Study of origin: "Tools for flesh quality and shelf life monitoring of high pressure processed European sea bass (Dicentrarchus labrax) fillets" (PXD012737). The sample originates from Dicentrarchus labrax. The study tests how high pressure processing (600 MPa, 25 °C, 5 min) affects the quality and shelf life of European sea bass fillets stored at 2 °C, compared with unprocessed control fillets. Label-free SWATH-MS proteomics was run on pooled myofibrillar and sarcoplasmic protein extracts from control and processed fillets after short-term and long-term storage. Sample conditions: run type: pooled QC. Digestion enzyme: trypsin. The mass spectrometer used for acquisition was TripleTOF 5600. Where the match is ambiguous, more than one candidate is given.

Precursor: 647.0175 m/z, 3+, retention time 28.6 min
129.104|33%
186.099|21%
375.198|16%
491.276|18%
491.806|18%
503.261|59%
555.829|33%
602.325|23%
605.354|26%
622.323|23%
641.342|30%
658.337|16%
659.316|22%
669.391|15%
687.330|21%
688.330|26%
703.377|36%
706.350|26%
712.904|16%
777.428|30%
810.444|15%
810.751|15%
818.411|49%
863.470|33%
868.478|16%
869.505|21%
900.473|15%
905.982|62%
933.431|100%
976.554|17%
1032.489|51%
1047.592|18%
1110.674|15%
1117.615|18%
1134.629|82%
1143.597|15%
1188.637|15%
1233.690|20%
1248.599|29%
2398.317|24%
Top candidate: KGGSFQTVSALFRENLGK
Estimated probability: 90%
Other candidates: none found
Modified residues: none
Mass error: -0.8 ppm
Matched intensity: 25%
Backbone bonds with an ion: 6 of 17
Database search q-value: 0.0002
Assigned peaks:
mz,ion
641.342,precursor-NH3^3
706.350,b7
863.470,y7
905.982,y17^2
976.554,y8
1047.592,y9
1134.629,y10
1233.690,y11